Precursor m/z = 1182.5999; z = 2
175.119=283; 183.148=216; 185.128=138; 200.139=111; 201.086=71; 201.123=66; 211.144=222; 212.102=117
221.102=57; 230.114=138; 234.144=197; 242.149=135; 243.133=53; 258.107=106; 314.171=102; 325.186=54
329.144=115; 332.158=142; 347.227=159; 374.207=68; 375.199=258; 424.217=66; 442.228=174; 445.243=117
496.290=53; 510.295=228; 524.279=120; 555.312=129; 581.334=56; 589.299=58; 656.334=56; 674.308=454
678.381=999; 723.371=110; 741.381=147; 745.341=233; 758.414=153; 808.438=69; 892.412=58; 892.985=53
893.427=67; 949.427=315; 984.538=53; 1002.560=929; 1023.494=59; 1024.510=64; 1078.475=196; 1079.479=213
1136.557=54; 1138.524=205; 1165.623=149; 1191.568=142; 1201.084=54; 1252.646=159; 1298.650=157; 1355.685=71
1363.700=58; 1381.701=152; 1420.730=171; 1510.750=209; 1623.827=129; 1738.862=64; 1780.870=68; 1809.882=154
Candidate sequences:
  LAEQLADLEESYPGGLPAYLSK (0.99)
Molecular formula: C107H166N24O36
Theoretical neutral mass: 2363.1897 Da
Precursor error: -1.9 ppm
Explained intensity: 61%
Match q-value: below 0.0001
Source protein: UTP-monosaccharide-1-phosphate uridylyltransferase (PHATRDRAFT_23639, B7GCG1)
Neutral mass: 2363.185 Da
Annotated peaks: 678.381 (y6); 1002.560 (y10); 510.295 (y4); 211.144 (LP internal); 183.148 (LP-28 internal); 1510.750 (y14); 234.144 (y2); 442.228 (b4); 347.227 (y3); 1252.646 (y12); 1809.882 (y17); 1381.701 (y13); 1165.623 (y11); 741.381 (b7); 332.158 (PAY internal); 230.114 (EQ-28 internal); 185.128 (b2); 242.149 (QL internal); 555.312 (b5); 1623.827 (y15); 212.102 (PGG internal); 445.243 (LPAY internal); 329.144 (AEQ internal); 723.371 (b7-18); 258.107 (EQ internal); 314.171 (b3); 201.086 (AE internal); 424.217 (b4-18); 201.123 (LS internal); 1738.862 (y16); 1363.700 (y13-18); 581.334 (y5); 325.186 (PGGL internal); 984.538 (y10-18); 243.133 (LE internal)

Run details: The sample under study is from Phaeodactylum tricornutum. The sample: material: cells. Cleavage enzyme: trypsin. The spectra were recorded on Q Exactive Plus.